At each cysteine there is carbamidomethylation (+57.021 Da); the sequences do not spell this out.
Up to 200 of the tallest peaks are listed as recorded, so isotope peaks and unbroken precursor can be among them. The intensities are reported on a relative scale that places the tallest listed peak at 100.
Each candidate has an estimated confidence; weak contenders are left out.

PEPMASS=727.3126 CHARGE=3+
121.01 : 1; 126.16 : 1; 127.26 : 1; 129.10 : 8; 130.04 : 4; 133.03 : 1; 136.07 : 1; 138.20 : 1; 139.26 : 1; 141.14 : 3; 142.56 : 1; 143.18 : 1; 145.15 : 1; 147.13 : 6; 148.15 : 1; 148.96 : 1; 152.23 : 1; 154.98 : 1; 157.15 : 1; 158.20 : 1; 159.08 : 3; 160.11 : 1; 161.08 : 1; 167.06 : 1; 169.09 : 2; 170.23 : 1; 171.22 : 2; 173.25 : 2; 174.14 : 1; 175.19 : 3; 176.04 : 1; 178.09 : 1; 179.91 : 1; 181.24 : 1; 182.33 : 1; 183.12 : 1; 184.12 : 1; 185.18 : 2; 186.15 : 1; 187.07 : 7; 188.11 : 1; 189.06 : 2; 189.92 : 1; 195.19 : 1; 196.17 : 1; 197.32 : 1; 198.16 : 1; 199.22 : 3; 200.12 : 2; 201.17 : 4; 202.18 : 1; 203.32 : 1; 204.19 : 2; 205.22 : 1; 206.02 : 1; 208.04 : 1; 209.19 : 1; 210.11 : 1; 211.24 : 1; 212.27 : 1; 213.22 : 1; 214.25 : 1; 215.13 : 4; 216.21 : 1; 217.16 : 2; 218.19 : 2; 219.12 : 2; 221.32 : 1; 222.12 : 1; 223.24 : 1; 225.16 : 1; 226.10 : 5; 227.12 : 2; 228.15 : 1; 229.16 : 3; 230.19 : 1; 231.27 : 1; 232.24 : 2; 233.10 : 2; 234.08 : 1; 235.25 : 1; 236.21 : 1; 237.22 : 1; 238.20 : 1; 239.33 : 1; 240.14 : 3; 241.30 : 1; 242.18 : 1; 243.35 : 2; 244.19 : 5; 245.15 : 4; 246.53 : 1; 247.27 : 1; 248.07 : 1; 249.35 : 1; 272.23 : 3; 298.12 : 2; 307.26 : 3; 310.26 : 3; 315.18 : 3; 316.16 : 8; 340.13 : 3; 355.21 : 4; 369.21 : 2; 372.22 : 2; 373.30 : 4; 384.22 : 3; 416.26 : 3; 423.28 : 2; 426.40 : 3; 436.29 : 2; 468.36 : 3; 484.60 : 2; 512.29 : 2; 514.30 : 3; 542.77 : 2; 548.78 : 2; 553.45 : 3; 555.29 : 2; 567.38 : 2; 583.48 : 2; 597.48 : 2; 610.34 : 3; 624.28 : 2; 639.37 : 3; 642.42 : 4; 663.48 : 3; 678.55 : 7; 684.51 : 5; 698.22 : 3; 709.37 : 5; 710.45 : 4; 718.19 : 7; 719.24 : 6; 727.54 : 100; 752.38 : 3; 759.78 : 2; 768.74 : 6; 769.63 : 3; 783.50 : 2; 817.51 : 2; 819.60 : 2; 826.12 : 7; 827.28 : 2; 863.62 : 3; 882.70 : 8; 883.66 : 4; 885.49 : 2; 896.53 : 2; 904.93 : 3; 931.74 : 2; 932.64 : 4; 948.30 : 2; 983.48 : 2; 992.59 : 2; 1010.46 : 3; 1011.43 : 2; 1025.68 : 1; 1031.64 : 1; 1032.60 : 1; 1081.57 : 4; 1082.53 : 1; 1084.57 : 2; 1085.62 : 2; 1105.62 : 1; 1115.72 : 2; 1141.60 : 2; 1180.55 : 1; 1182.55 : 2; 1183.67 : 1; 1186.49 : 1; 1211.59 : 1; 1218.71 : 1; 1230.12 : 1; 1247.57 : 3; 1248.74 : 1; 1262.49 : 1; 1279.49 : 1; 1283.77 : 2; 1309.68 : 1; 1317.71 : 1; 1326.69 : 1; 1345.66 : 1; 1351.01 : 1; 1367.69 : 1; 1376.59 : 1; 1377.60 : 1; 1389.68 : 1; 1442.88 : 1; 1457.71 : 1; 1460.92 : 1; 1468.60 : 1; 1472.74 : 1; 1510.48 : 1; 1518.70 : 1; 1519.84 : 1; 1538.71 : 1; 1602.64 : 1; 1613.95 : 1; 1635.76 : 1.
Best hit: EGANATSDMFYFAVEDGGGNK
ID confidence: 90%
Mass error: -0.2 ppm
Matched intensity: 9%
Cleavages seen: 5 of 20
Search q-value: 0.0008
Protein: FRAS1-related extracellular matrix protein 2 (FREM2, Q5SZK8)
Position in protein: 1738-1758
Neutral mass: 2178.916 Da
Ions assigned: 129.10 (y1-H2O); 187.07 (b2); 718.19 (y13^2+); 147.13 (y1); 159.08 (a2); 240.14 (b3-H2O); 904.93 (y17^2+); 372.22 (b4); 817.51 (b15^2+); 169.09 (b2-H2O); 136.07 (imm(Y))

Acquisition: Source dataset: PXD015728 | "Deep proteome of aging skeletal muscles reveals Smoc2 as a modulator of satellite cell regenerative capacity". The sample was prepared from Homo sapiens. The peptides result from digestion with trypsin. Which instrument? Orbitrap Fusion Lumos. Low-resolution MS/MS; allow 0.5 m/z on fragment masses.